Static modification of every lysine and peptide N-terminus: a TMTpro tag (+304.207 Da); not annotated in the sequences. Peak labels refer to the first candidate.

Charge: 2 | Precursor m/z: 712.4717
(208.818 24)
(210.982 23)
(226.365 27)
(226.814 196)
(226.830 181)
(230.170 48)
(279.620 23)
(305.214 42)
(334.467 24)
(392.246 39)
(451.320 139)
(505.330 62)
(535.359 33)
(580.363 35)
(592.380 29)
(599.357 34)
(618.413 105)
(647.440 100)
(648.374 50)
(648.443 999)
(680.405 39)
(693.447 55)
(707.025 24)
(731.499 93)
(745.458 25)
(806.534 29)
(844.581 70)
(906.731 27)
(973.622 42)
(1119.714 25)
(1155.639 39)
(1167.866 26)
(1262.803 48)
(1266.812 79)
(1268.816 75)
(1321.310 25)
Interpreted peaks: tag ion 305.214, b1 392.246, y1 451.320, b2 505.330, y2 580.363, b3 618.413, y3 693.447, b4 731.499, y4 806.534, b5 844.581, b6 973.622
Sequence: SLLLLQ[+0.9840]K (confidence 0.99)
Modifications: deamidation on Q6
Molecular formula: C54[13C]14H120N10[15N]4O17
Precursor error: -1.3 ppm
Share of listed intensity explained: 24%
Backbone bonds with an ion: 6 of 6
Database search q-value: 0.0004
Residues the ladder does not order: none

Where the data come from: Digestion of the proteins employed trypsin. Mass spectrometer: Orbitrap Fusion Lumos.